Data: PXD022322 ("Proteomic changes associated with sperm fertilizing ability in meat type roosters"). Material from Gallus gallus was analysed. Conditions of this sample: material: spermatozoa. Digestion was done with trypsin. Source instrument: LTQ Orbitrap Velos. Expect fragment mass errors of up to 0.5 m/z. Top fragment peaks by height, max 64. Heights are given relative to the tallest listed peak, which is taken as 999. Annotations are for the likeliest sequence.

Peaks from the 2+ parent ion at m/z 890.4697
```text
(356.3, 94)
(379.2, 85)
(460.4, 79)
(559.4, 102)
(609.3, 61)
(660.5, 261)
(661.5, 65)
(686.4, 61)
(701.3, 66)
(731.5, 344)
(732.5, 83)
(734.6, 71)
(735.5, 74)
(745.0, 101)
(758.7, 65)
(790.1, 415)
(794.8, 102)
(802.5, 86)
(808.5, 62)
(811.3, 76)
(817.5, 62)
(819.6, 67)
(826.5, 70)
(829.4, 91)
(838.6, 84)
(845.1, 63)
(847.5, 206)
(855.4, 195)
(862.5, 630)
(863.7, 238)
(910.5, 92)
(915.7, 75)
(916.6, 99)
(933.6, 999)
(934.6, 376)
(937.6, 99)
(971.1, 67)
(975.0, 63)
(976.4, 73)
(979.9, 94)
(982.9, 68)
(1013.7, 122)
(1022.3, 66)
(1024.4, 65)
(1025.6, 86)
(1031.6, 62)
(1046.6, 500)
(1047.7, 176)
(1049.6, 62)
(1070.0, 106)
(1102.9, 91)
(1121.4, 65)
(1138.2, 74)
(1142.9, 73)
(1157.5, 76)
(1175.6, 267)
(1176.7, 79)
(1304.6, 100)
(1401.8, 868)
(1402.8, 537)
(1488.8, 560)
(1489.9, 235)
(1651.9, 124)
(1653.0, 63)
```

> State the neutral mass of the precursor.
Computed: 1778.925 Da. Method: (m/z − 1.00728) × 2.

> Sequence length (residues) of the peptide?
16 residues long.

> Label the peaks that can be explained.
y4 460.4
y5 559.4
y6 660.5
y7 731.5
y8 862.5
y9 933.6
y10 1046.6
y11 1175.6
y12 1304.6
y13 1401.8
y13++ 701.3
y14 1488.8
y14++ 745.0
y15 1651.9
y15++ 826.5
b3 379.2
b6 734.6
b7 847.5
b9 1049.6
y9-H2O 915.7
y9-NH3 916.6
y15-H2O++ 817.5
b7-H2O 829.4
b9-H2O 1031.6
a7 819.6
y6 isotope 661.5
y7 isotope 732.5
y8 isotope 863.7
y9 isotope 934.6
y10 isotope 1047.7
y11 isotope 1176.7
y13 isotope 1402.8
y14 isotope 1489.9
y15 isotope 1653.0

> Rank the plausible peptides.
KYSPEEIAMATVTALR
Match confidence: secure, 99%

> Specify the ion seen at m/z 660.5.
m/z 660.5 is identified as y6, representing the last 6 residues (TVTALR), charge 1+.